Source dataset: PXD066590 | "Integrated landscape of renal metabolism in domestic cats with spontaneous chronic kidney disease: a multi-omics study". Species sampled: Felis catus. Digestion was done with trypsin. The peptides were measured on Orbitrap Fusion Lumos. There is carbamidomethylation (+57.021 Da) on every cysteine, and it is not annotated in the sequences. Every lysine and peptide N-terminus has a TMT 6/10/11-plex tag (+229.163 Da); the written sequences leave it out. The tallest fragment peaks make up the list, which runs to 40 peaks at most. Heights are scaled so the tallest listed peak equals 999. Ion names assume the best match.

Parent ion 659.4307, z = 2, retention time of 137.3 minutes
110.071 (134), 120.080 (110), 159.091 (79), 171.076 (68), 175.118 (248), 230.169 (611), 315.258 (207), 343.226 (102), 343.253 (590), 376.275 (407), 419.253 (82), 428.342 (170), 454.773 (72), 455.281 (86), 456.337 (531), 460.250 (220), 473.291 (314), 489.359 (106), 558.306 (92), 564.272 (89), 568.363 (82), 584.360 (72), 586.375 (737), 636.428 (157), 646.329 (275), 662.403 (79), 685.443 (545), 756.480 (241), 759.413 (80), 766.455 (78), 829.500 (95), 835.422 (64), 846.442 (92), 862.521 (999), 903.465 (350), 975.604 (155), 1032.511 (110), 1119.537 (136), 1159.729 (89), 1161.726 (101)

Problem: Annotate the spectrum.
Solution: [(376.275, "y1"), (489.359, "y2"), (636.428, "y3"), (862.521, "y5"), (975.604, "y6"), (343.253, "b1"), (456.337, "b2"), (829.500, "b5"), (315.258, "a1"), (428.342, "a2"), (120.080, "immonium F"), (230.169, "whole tag")]

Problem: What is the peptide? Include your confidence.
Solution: LIPEFIK [very high, 98%]

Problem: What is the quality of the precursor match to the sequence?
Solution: Using the theoretical m/z of 659.4310, one obtains an error of -0.4 ppm.

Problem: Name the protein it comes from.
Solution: Raftlin, lipid raft linker 1 (RFTN1, A0ABI7YLI6), residues 170 to 176.

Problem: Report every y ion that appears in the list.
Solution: y1, y2, y3, y5 and y6.